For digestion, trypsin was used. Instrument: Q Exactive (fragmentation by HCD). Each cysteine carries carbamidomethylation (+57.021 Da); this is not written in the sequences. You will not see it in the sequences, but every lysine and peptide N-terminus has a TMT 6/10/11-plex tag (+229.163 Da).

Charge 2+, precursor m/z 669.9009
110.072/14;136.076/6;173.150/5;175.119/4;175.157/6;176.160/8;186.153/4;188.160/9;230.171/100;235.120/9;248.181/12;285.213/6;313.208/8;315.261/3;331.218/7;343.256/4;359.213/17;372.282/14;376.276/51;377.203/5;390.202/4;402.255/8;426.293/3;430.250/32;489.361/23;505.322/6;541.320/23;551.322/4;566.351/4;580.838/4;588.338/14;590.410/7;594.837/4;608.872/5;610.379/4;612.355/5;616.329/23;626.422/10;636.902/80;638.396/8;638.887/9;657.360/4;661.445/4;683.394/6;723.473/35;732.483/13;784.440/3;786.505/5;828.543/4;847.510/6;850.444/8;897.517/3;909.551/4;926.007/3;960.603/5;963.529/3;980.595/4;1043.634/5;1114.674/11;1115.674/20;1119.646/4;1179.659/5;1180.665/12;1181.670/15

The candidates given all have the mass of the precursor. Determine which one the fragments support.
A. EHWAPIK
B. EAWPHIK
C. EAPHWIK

(B)

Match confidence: very strong
Fragment matches: 376.276 y1 +K | 489.361 y2 +I | 626.422 y3 +H | 723.473 y4 +P | 909.551 y5 +W | 980.595 y6 +A | 359.213 b1 +E | 430.250 b2 +A | 616.329 b3 +W | 850.444 b5 +PH | 963.529 b6 +I | 331.218 a1 | 402.255 a2 | 588.338 a3 | 110.072 imm. H | 230.171 whole tag